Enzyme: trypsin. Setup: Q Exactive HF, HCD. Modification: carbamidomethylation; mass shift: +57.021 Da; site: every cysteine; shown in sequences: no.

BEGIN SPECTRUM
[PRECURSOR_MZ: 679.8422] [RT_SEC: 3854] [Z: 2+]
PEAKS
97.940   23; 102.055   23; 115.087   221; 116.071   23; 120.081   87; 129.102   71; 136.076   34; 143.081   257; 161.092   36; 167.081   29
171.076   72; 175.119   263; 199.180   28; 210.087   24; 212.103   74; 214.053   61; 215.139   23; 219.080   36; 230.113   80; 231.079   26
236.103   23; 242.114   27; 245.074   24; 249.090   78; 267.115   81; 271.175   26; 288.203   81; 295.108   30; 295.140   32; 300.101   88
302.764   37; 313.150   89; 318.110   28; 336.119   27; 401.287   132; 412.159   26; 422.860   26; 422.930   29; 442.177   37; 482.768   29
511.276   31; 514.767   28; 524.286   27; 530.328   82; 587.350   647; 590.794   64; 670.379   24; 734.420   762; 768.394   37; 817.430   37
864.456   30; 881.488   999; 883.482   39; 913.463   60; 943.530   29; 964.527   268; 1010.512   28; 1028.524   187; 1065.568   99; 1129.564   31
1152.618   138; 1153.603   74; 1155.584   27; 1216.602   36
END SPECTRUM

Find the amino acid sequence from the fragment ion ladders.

The precursor sits at m/z 679.8422 with charge 2+, so the neutral mass is 1357.670 Da.

y ladder as read from the C-terminus, with water plus a proton (19.018) as the base:
y1 175.119: +156.101 = R
y2 288.203: +113.084 = L/I
y3 401.287: +113.084 = L/I
y4 530.328: +129.041 = E
y5 587.350: +57.022 = G
y6 734.420: +147.070 = F
y7 881.488: +147.068 = F
y8 1028.524: +147.036 = M(+15.99)
y9 1129.564: +101.040 = T
y10 1216.602: +87.038 = S
From the end of the y ladder to the whole peptide (MH+): 142.08 = perhaps A + A

Take a proton (1.007) as the start and read the b series from the N-terminus:
b2 143.081: +142.074 = perhaps A + A
b3 230.113: +87.032 = S

What the steps support is [142.074 Da]STM(+15.99)FFGELLR; they leave the rest open. I and L are not distinguished.

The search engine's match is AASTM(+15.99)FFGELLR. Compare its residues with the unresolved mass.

- AA: calculated 142.074, observed 142.074
Total: 1357.670 Da calculated, 1357.670 Da from the precursor.

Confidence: firm, 99%
Peak identities: imm. E (102.055); a2+ (115.087); imm. F (120.081); b2+ (143.081); y1+ (175.119); b3-H2O+ (212.103); b3+ (230.113); internal TM(+15.99)-H2O (231.079); internal TM(+15.99) (249.090); internal M(+15.99)F-CO (267.115); y2-NH3+ (271.175); y2+ (288.203); internal M(+15.99)F (295.108); b4-H2O+ (313.150); internal STM(+15.99)-H2O (318.110); internal STM(+15.99) (336.119); y3+ (401.287); internal M(+15.99)FF (442.177); y8-CH4SO++ (482.768); y8++ (514.767); y4+ (530.328); y5+ (587.350); y6+ (734.420); y7-NH3+ (864.456); y7+ (881.488); y8-CH4SO+ (964.527); y8-H2O+ (1010.512); y8+ (1028.524); y9-CH4SO+ (1065.568); y9+ (1129.564); y10+ (1216.602)